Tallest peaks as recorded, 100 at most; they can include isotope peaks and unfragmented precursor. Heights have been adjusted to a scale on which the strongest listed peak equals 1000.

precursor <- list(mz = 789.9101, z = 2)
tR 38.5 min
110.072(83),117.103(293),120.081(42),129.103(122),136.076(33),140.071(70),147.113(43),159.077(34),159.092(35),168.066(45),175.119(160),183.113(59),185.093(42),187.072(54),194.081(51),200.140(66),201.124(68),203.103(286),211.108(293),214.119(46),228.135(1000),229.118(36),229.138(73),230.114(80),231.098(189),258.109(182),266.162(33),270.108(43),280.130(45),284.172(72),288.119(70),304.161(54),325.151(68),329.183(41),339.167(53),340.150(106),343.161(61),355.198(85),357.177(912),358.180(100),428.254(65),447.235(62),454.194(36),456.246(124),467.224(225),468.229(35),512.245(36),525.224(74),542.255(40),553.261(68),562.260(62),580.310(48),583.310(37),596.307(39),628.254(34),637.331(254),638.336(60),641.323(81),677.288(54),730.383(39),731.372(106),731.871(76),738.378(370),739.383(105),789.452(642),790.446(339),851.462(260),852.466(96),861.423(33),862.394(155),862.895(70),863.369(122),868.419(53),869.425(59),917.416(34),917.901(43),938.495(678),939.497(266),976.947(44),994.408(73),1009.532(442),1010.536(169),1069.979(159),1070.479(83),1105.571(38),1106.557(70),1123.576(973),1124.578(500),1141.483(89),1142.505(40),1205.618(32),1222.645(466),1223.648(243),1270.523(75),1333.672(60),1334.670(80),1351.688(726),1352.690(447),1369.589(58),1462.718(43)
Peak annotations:
175.119 y1
304.161 y2
467.224 y3
580.310 y4
637.331 y5
738.378 y6
851.462 y7
938.495 y8
1009.532 y9
1123.576 y10
1222.645 y11
1351.688 y12
228.135 b2
357.177 b3
456.246 b4
641.323 b6
1105.571 y10-H2O
1106.557 y10-NH3
1205.618 y11-NH3
1333.672 y12-H2O
1334.670 y12-NH3
1462.718 y13-NH3
731.372 y13-H2O(2+)
211.108 b2-NH3
339.167 b3-H2O
340.150 b3-NH3
553.261 b5-NH3
200.140 a2
329.183 a3
428.254 a4
159.077 AS internal
183.113 SL-H2O internal
201.124 SL internal
214.119 VN internal
229.118 EV internal
230.114 QE-CO internal
258.109 QE internal
325.151 EVN-H2O internal
343.161 EVN internal
136.076 immonium Y
229.138 b2 isotope
358.180 b3 isotope
468.229 y3 isotope
638.336 y5 isotope
731.871 y13-H2O(2+) isotope
739.383 y6 isotope
852.466 y7 isotope
939.497 y8 isotope
1010.536 y9 isotope
1124.578 y10 isotope
1223.648 y11 isotope
1352.690 y12 isotope
Best hit: VQEVNASLTGIYER 0.99
Formula: C68H111N19O24
Theoretical neutral mass: 1577.8049 Da
Explained intensity: 71%
Backbone bonds with an ion: 12 of 13
Protein match: Metalloprotease TldD (tldD, A0A6L9JU71)
Protein positions: 152-165
Neutral mass: 1577.806 Da
Order not shown by the fragments: V1-Q2
Further peaks fit a co-eluting peptide: TEGETQPEKVEFMWDDYHK (3+, m/z 790.35): y1 147.113, b2 231.098, y2 284.172, b3 288.119, y3 447.235, y4 562.260, y5 677.288, y6 863.369, y7 994.408, y8 1141.483, y9 1270.523, y10 1369.589

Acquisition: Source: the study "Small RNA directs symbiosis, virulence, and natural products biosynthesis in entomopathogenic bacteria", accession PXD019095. The biological material was derived from Photorhabdus laumondii. The study examines how the Hfq-dependent small RNA ArcZ controls specialized metabolite production in entomopathogenic bacteria by base-pairing with the mRNA of the repressor HexA. Label-free proteomics of bacterial cell pellets was used alongside transcriptomics to describe the regulon. The proteins had been digested by trypsin. The instrument used was Q Exactive.